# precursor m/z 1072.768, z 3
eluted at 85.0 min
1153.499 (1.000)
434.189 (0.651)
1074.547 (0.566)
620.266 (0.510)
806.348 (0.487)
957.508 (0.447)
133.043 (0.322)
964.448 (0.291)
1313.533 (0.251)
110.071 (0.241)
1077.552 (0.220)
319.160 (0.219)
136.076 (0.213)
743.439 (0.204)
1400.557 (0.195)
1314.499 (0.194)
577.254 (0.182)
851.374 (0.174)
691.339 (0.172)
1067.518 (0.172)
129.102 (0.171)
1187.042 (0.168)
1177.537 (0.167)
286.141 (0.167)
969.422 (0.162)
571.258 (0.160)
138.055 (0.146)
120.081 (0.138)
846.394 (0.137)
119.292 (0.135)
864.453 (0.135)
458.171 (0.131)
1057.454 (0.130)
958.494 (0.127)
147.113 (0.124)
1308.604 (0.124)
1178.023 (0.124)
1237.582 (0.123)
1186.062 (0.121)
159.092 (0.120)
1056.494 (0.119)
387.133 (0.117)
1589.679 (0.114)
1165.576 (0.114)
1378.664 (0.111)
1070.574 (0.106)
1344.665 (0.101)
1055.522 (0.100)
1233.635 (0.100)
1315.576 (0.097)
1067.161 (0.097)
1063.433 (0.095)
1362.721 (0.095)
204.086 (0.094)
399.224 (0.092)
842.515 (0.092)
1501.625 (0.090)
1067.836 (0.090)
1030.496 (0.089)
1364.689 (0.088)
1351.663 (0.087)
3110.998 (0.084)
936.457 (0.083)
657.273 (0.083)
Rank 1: LDGLYEC(+57.02)ILC(+57.02)AC(+57.02)C(+57.02)STSC(+57.02)PSYWWN(+0.98)GDK
Reliability: firm
Theoretical neutral mass: 3215.2803 Da; Matched intensity: 51%; Backbone bonds with an ion: 17 of 25; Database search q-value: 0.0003
Peak annotations:
1153.499 (1.000) = y9
434.189 (0.651) = y4
1074.547 (0.566) = n/a
620.266 (0.510) = y5
806.348 (0.487) = y6
957.508 (0.447) = n/a
133.043 (0.322) = imm C(cam)
964.448 (0.291) = b8
1313.533 (0.251) = y10
110.071 (0.241) = n/a
1077.552 (0.220) = n/a
319.160 (0.219) = y3
136.076 (0.213) = imm Y
743.439 (0.204) = n/a
1400.557 (0.195) = y11
1314.499 (0.194) = n/a
577.254 (0.182) = y9++
851.374 (0.174) = b7
691.339 (0.172) = b6
1067.518 (0.172) = n/a
129.102 (0.171) = y1-H2O
1187.042 (0.168) = n/a
1177.537 (0.167) = n/a
286.141 (0.167) = b3
969.422 (0.162) = y7
571.258 (0.160) = n/a
138.055 (0.146) = n/a
120.081 (0.138) = n/a
846.394 (0.137) = n/a
119.292 (0.135) = n/a
864.453 (0.135) = n/a
458.171 (0.131) = n/a
1057.454 (0.130) = n/a
958.494 (0.127) = n/a
147.113 (0.124) = y1
1308.604 (0.124) = b11
1178.023 (0.124) = n/a
1237.582 (0.123) = b10
1186.062 (0.121) = n/a
159.092 (0.120) = imm W
1056.494 (0.119) = n/a
387.133 (0.117) = n/a
1589.679 (0.114) = n/a
1165.576 (0.114) = n/a
1378.664 (0.111) = n/a
1070.574 (0.106) = n/a
1344.665 (0.101) = n/a
1055.522 (0.100) = n/a
1233.635 (0.100) = n/a
1315.576 (0.097) = n/a
1067.161 (0.097) = n/a
1063.433 (0.095) = n/a
1362.721 (0.095) = n/a
204.086 (0.094) = n/a
399.224 (0.092) = b4
842.515 (0.092) = n/a
1501.625 (0.090) = y12
1067.836 (0.090) = n/a
1030.496 (0.089) = n/a
1364.689 (0.088) = n/a
1351.663 (0.087) = n/a
3110.998 (0.084) = n/a
936.457 (0.083) = a8
657.273 (0.083) = y10++

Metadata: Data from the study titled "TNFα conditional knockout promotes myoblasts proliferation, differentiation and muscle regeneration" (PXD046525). The sample originates from Mus musculus. Recorded for this sample: material: primary myoblasts; genotype: floxed control (Tnf flox); time: 2 days differentiation; extract: cytoplasmic protein fraction. Protein digestion was performed with trypsin. Acquired on Orbitrap Exploris 480 with HCD.